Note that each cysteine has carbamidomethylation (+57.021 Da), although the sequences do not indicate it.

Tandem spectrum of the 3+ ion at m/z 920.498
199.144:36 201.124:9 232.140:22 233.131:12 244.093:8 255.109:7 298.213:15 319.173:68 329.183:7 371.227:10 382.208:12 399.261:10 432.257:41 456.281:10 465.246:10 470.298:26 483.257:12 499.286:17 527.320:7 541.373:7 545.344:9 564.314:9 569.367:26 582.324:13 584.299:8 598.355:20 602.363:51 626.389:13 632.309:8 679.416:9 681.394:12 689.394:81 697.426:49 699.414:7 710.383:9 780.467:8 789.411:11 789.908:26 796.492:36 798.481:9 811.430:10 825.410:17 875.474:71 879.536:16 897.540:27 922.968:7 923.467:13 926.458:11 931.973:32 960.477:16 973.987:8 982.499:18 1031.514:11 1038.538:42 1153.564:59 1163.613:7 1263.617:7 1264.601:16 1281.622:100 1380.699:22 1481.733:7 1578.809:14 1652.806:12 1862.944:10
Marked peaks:
232.140	y2+
319.173	y3+
432.257	y4+
545.344	y5+
602.363	y6+
689.394	y7+
875.474	y8+
1038.538	y9+
1153.564	y10+
1281.622	y11+
1380.699	y12+
1481.733	y13+
1652.806	y15+
1862.944	y17+
931.973	y17++
982.499	y18++
199.144	b2+
298.213	b3+
399.261	b4+
456.281	b5+
569.367	b6+
626.389	b7+
697.426	b8+
796.492	b9+
897.540	b10+
1263.617	y11-H2O+
1264.601	y11-NH3+
632.309	y11-H2O++
922.968	y17-H2O++
923.467	y17-NH3++
973.987	y18-NH3++
679.416	b8-H2O+
879.536	b10-H2O+
541.373	a6+
201.124	int VT
244.093	int QD
329.183	int TVQ
371.227	int VTGL
382.208	int PIGN
483.257	int PIGNT
582.324	int PIGNTV
Best hit: VVVTGLGAVTPIGNTVQDYWSGLISGR (confidence 0.99)
Modifications: none; Chemical formula: C124H199N33O38; Intensity explained: 78%; Cleavages seen: 22 of 26; Neutral mass: 2758.472 Da

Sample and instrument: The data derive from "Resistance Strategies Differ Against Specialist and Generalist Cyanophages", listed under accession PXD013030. Experimental condition: organism: Synechococcus; treatment: cyanophage infection. Protease for the digest: trypsin. Setup: Q Exactive, HCD.